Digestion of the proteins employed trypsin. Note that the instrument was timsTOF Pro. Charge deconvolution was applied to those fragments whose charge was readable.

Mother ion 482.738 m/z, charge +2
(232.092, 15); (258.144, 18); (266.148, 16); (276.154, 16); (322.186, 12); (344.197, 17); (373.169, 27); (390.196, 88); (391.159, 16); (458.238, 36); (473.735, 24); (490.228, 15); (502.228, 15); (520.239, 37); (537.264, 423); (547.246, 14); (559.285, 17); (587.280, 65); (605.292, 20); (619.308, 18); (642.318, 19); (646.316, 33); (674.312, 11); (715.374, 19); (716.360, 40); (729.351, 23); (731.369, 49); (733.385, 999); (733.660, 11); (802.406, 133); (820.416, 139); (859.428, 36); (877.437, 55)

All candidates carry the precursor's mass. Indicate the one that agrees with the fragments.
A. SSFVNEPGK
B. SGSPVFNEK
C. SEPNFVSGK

SGSPVFNEK (B). The b and y ions that match come to 1 for A, 7 for B and 2 for C.

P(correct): 99%
Identified fragments: 232.092 (b3), 258.144 (y2-H2O), 276.154 (y2), 344.197 (internal PVF), 373.169 (y3-NH3), 390.196 (y3), 391.159 (internal FNE), 458.238 (internal PVFN), 473.735 (prec-H2O^2), 490.228 (internal VFNE), 520.239 (y4-NH3), 537.264 (y4), 587.280 (internal PVFNE), 619.308 (y5-NH3), 715.374 (y6-H2O), 716.360 (y6-NH3), 733.385 (y6), 802.406 (y7-H2O), 820.416 (y7), 859.428 (y8-H2O), 877.437 (y8)